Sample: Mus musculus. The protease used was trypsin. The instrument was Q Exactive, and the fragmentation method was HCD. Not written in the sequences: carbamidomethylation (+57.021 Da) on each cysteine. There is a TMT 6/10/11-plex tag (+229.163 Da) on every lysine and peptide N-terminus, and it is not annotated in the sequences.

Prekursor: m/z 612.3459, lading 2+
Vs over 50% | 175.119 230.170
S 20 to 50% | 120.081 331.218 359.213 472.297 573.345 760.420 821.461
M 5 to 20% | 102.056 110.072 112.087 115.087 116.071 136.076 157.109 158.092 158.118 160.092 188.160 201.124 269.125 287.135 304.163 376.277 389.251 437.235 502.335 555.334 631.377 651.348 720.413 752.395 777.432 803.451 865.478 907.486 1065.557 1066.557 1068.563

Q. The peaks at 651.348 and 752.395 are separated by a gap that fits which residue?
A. Delta = 101.047; match: threonine (T) (residue mass 101.048).

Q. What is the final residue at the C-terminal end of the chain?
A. R, that is, arginine.

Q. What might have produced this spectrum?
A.
1. Q(+0.98)LTFTVER	0.99

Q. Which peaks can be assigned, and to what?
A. 102.056 immonium E; 112.087 immonium R-NH3; 120.081 immonium F; 157.109 y1-H2O; 158.092 y1-NH3; 175.119 y1; 201.124 TV internal; 230.170 tag ion; 287.135 y2-NH3; 304.163 y2; 331.218 a1; 359.213 b1; 472.297 b2; 555.334 b3-H2O; 573.345 b3; 651.348 y5; 720.413 b4; 752.395 y6; 803.451 b5-H2O; 821.461 b5; 865.478 y7

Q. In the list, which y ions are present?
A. y1, y2, y5, y6 and y7.

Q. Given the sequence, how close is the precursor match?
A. With a calculated m/z of 612.3453, the error comes to +1.0 ppm.

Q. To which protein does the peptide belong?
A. Titin (Ttn, A2ASS6), residues 30389 to 30396.

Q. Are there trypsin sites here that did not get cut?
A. There are none.